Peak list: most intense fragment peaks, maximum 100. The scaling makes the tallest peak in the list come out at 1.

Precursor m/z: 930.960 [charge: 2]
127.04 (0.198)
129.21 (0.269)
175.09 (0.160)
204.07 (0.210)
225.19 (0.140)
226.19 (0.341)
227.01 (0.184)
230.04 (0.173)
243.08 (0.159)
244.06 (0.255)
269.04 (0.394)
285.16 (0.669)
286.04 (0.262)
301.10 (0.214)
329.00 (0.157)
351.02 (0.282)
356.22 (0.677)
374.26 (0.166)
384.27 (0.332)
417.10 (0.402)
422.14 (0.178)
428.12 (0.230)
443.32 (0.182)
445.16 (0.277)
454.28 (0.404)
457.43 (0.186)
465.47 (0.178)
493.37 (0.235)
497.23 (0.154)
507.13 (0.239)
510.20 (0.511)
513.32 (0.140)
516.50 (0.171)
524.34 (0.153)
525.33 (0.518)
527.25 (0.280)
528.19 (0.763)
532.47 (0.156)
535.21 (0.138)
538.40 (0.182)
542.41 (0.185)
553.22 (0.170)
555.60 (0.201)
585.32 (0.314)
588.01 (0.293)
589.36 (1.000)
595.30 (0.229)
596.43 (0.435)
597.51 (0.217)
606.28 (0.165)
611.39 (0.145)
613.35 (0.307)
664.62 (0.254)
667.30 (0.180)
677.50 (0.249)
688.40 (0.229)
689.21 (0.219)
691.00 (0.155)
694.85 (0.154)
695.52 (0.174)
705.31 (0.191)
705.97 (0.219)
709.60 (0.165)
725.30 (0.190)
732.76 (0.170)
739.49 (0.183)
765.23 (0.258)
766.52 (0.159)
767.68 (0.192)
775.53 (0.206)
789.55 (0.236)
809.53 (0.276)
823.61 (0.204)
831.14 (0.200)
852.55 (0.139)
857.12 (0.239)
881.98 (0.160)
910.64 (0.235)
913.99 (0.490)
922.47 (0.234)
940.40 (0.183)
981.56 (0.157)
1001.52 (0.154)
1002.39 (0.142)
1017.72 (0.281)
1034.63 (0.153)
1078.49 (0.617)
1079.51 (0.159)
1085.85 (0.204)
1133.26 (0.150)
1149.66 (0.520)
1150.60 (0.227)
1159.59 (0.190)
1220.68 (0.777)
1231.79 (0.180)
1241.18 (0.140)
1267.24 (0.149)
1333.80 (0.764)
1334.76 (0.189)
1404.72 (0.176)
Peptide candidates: {"AVNATALAAC(cam)ETVGDIER": 0.99}
Elemental formula: C76H129N23O29S
Cleavages seen: 13 of 17
Protein: Acyl carrier protein (BK022_02420, A0A1S1P4T9)
Residues: 49-66
Organism: Methylorubrum extorquens
Observed mass: 1859.905 Da
Fragment matches:
175.09  y1
417.10  y3
532.47  y4
589.36  y5
688.40  y6
789.55  y7
1078.49  y9
1149.66  y10
1220.68  y11
1333.80  y12
667.30  y12 2+
1404.72  y13
285.16  b3
356.22  b4
457.43  b5
528.19  b6
510.20  b6-H2O
695.52  b8-NH3
766.52  b9-NH3
613.35  a7
1079.51  y9 isotope
1150.60  y10 isotope
1334.76  y12 isotope

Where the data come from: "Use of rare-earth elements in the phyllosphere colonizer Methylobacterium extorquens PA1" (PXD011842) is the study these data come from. The origin of the sample is Methylorubrum extorquens PA1. Sample details: strain: PA1; material: bacterial cells. The protein sample was treated with trypsin for digestion. The peptide ions were fragmented by HCD; the mass spectrometer was Orbitrap Fusion. MS2 resolution: low (0.5 m/z tolerance).